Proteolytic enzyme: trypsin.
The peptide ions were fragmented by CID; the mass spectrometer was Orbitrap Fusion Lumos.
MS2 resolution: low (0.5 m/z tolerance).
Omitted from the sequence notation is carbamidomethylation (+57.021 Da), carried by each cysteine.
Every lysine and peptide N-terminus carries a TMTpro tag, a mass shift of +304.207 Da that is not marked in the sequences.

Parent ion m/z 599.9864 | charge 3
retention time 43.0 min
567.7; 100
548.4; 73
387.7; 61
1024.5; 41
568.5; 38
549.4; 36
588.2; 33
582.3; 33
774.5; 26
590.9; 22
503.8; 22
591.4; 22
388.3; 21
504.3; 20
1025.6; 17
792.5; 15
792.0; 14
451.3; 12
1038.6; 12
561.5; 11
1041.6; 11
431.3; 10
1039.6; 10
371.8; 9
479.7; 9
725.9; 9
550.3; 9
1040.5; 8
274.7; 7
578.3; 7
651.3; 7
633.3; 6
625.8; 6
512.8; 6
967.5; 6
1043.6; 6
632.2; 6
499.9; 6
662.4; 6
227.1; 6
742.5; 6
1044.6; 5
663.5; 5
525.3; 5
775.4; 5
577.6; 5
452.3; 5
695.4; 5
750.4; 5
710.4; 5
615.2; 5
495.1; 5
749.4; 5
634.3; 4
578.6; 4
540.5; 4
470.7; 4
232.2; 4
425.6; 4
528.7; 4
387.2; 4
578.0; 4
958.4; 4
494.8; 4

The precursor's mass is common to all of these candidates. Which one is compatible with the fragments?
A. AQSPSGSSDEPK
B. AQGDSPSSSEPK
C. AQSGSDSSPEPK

Final answer: C, AQSGSDSSPEPK. Matched b and y ions: 7 for A, 5 for B and 9 for C.

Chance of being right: 98%
Ion assignments: 548.4: y2 | 387.7: y4++ | 1024.5: b8 | 549.4: y2 isotope | 774.5: y4 | 503.8: b8-H2O++ | 591.4: b3 | 504.3: b2 | 1025.6: b8 isotope | 451.3: y1 | 561.5: b9++ | 431.3: y5++ | 274.7: y2++ | 625.8: b10++ | 512.8: b8++ | 775.4: y4 isotope | 452.3: y1 isotope